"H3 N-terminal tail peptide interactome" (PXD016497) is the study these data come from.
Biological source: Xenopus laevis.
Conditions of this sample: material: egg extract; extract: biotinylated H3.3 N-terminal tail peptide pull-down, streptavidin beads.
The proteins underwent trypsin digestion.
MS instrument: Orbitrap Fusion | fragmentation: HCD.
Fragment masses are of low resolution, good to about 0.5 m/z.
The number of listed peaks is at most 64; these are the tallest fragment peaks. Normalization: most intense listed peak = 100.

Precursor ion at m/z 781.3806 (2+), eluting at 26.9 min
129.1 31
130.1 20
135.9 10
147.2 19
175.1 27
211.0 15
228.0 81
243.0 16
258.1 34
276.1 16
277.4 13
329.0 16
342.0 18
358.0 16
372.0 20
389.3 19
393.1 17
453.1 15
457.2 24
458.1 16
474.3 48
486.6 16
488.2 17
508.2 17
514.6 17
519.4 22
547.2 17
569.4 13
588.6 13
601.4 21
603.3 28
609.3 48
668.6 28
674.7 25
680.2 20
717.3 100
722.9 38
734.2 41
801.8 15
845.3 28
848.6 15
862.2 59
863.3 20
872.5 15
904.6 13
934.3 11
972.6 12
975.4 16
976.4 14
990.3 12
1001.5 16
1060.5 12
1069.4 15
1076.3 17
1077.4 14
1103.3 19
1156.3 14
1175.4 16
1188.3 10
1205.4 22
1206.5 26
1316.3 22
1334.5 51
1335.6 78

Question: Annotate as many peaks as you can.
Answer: 228.0 is b2, 862.2 is y7, 1334.5 is y11, 474.3 is y4, 734.2 is y6, 722.9 is y12-H2O²⁺, 129.1 is y1-H2O, 845.3 is y7-NH3, 603.3 is y5 or y10²⁺, 1205.4 is y10, 863.3 is y7 iso1, 1076.3 is y9, 488.2 is y8²⁺, 975.4 is y8, 329.0 is a3 or y3-NH3, 211.0 is b2-NH3, 1077.4 is y9 iso1

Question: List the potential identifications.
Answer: VQEETLQMEQQAK (prob. 0.99)

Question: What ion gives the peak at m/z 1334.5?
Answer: The ion y11 gives the peak at m/z 1334.5; it corresponds to the last 11 residues (EETLQMEQQAK), charge 1+.